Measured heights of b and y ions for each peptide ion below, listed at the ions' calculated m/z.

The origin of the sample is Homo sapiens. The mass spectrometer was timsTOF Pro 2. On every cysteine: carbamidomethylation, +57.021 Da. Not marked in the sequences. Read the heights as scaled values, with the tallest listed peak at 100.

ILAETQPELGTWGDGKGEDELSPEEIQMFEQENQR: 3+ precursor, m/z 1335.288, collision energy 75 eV
227.175,74 "b2"
303.178,87 "y2"
417.220,39 "y3"
427.255,67 "b4"
656.361,35 "b6"
674.322,89 "y5"
803.364,44 "y6"
839.380,66 "y13^2"
950.433,40 "y7"
1052.562,12 "b10"
1081.473,44 "y8"
1153.610,76 "b11"
1164.056,68 "b22^2"
1209.532,56 "y9"
1218.553,84 "y20^2"
1322.616,54 "y10"
1426.127,100 "y24^2"
1451.658,11 "y11"
1505.162,53 "y26^2"
1626.225,86 "y28^2"
1674.752,61 "y29^2"
1677.754,49 "y13"
1789.305,46 "y31^2"
1853.826,25 "y32^2"
1877.870,11 "y15"

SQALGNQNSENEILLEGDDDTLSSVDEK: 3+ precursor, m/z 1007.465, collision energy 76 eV
216.098,43 "b2"
276.155,37 "y2"
287.135,95 "b3"
391.182,83 "y3"
400.219,28 "b4"
457.241,36 "b5"
490.251,37 "y4"
577.283,27 "y5"
664.315,100 "y6"
699.342,48 "b7"
777.399,54 "y7"
813.385,18 "b8"
818.383,33 "y15^2"
878.447,28 "y8"
900.417,32 "b9"
939.447,23 "y17^2"
993.474,30 "y9"
996.468,16 "y18^2"
1029.460,33 "b10"
1108.500,15 "y10"
1143.503,17 "b11"
1161.527,7 "y21^2"
1223.527,44 "y11"
1272.545,26 "b12"
1280.549,84 "y12"
1282.578,13 "y23^2"
1385.629,6 "b13"
1409.591,18 "y13"
1498.713,22 "b14"
1522.676,14 "y14"
1611.797,6 "b15"
1635.760,36 "y15"
1748.844,27 "y16"

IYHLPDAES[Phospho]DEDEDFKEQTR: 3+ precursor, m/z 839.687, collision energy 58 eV
276.167,3 "y2"
331.185,14 "y5^2"
370.192,6 "b6^2"
404.225,15 "y3"
404.719,26 "y6^2"
414.214,100 "b3"
462.233,9 "y7^2"
470.232,12 "b8^2"
526.754,9 "y8^2"
527.298,60 "b4"
533.268,45 "y4"
584.267,16 "y9^2"
624.350,6 "b5"
648.789,21 "y10^2"
661.363,53 "y5"
706.302,9 "y11^2"
739.377,14 "b6"
808.431,15 "y6"
810.414,8 "b7"
854.323,13 "y13^2"
889.841,10 "y14^2"
923.458,13 "y7"
928.849,15 "b15^2"
939.457,1 "b8"
947.355,10 "y15^2"
995.881,46 "y16^2"
1052.423,12 "y17^2"
1052.501,15 "y8"
1057.417,6 "b17^2"
1120.953,9 "y18^2"
1121.447,10 "b18^2"
1167.528,16 "y9"
1296.570,6 "y10"
1411.597,9 "y11"
1594.594,4 "b13"
1709.621,8 "b14"
1990.755,4 "y16"

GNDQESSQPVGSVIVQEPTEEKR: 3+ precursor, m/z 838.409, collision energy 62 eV
287.099,75 "b3"
303.214,100 "y2"
432.257,53 "y3"
508.754,96 "y8^2"
544.200,39 "b5"
558.288,41 "y9^2"
561.299,35 "y4"
631.232,47 "b6"
662.347,47 "y5"
718.264,65 "b7"
736.391,61 "y13^2"
759.400,36 "y6"
834.452,79 "y15^2"
846.322,43 "b8"
888.442,47 "y7"
1016.501,59 "y8"
1042.444,34 "b10"
1115.569,44 "y9"
1228.653,24 "y10"
1327.722,18 "y11"
1471.775,8 "y13"

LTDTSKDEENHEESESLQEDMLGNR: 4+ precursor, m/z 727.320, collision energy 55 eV
175.119,58 "y1"
289.162,39 "y2"
330.166,38 "b3"
346.183,46 "y3"
431.214,43 "b4"
459.267,43 "y4"
590.308,82 "y5"
635.781,43 "b11^2"
646.341,47 "b6"
700.302,46 "b12^2"
705.335,71 "y6"
761.368,27 "b7"
764.824,41 "b13^2"
808.340,54 "b14^2"
834.377,39 "y7"
872.861,49 "b15^2"
890.410,51 "b8"
916.377,100 "b16^2"
944.411,15 "y16^2"
962.436,41 "y8"
1019.453,29 "b9"
1133.496,61 "b10"
1270.555,33 "b11"

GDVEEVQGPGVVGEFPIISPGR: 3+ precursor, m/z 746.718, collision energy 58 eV
232.140,9 "y2"
272.124,15 "b3"
329.193,29 "y3"
370.227,34 "y7^2"
401.167,41 "b4"
416.225,70 "y4"
529.309,71 "y5"
530.209,29 "b5"
629.278,29 "b6"
642.393,50 "y6"
739.446,100 "y7"
741.409,20 "y15^2"
757.336,37 "b7"
814.358,19 "b8"
886.515,28 "y8"
911.411,23 "b9"
968.432,24 "b10"
1015.557,21 "y9"
1067.500,19 "b11"
1072.579,33 "y10"
1166.569,17 "b12"
1171.647,19 "y11"
1327.737,14 "y13"
1352.633,4 "b14"
1424.790,9 "y14"
1481.811,16 "y15"
1499.701,9 "b15"

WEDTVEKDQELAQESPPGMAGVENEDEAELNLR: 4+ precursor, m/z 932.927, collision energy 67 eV
175.119,31 "y1"
288.203,22 "y2"
316.129,41 "b2"
402.246,49 "y3"
431.156,28 "b3"
502.222,50 "b8^2"
515.330,44 "y4"
532.204,40 "b4"
601.786,60 "y10^2"
631.272,44 "b5"
644.373,57 "y5"
666.307,44 "y11^2"
687.315,61 "b11^2"
715.410,100 "y6"
715.842,54 "y12^2"
760.315,36 "b6"
786.862,45 "b13^2"
844.452,51 "y7"
845.391,38 "y15^2"
851.384,49 "b14^2"
888.410,38 "b7"
894.900,30 "b15^2"
922.428,49 "y17^2"
943.426,18 "b16^2"
959.479,72 "y8"
970.955,28 "y18^2"
1003.437,26 "b8"
1014.471,42 "y19^2"
1020.463,15 "b18^2"
1085.984,31 "b19^2"
1088.522,35 "y9"
1150.013,35 "b21^2"
1178.540,25 "y22^2"
1199.547,28 "b22^2"
1202.565,15 "y10"
1260.538,35 "b10"
1331.607,21 "y11"
1373.622,31 "b11"
1444.659,36 "b12"
1487.697,24 "y13"
1558.734,19 "y14"
1572.718,36 "b13"
1607.686,33 "b29^2"
1701.760,26 "b14"
1746.796,13 "y16"
1788.792,6 "b15"
1843.849,8 "y17"
1940.902,6 "y18"

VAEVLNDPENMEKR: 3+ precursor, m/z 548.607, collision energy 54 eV
171.113,43 "b2"
300.155,27 "b3"
303.214,54 "y2"
432.257,59 "y3"
452.221,44 "y7^2"
509.735,70 "y8^2"
563.297,33 "y4"
566.756,57 "y9^2"
623.298,52 "y10^2"
677.340,44 "y5"
806.383,49 "y6"
903.435,100 "y7"
1018.462,50 "y8"
1132.505,32 "y9"
1245.589,15 "y10"